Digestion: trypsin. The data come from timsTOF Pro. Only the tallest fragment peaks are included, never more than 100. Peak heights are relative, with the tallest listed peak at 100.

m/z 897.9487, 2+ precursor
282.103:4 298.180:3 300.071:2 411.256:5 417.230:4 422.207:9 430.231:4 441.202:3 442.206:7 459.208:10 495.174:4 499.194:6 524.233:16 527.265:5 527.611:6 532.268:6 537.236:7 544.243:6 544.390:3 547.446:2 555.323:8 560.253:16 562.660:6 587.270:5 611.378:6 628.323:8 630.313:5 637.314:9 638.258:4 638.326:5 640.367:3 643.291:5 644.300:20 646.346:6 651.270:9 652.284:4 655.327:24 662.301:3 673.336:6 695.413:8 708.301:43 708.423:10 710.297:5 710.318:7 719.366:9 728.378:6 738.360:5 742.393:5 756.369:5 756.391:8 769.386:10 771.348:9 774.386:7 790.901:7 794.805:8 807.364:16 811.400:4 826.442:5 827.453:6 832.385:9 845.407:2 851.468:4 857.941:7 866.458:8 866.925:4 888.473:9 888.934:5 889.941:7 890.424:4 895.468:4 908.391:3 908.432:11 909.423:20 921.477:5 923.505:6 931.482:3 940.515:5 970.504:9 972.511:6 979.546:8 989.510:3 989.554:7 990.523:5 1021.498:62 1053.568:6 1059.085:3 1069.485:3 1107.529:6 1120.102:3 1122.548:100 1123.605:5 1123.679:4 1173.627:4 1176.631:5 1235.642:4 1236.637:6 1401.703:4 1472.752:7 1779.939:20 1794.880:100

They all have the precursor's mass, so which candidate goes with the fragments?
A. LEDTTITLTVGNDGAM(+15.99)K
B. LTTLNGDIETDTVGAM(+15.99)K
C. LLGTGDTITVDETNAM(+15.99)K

The answer is A.

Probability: 99%
Fragment annotation:
m/z 422.207: y(4)
m/z 537.236: y(5)
m/z 651.270: y(6)
m/z 708.301: y(7)
m/z 807.364: y(8)
m/z 1021.498: y(10)
m/z 1122.548: y(11)
m/z 1235.642: y(12)
m/z 719.366: y(14)++
m/z 459.208: b(4)
m/z 560.253: b(5)
m/z 673.336: b(6)
m/z 774.386: b(7)
m/z 644.300: y(7)-CH4SO
m/z 832.385: y(16)-H2O++
m/z 441.202: b(4)-H2O
m/z 655.327: b(6)-H2O
m/z 756.369: b(7)-H2O
m/z 970.504: b(9)-H2O
m/z 888.934: prec-H2O++
m/z 1794.880: prec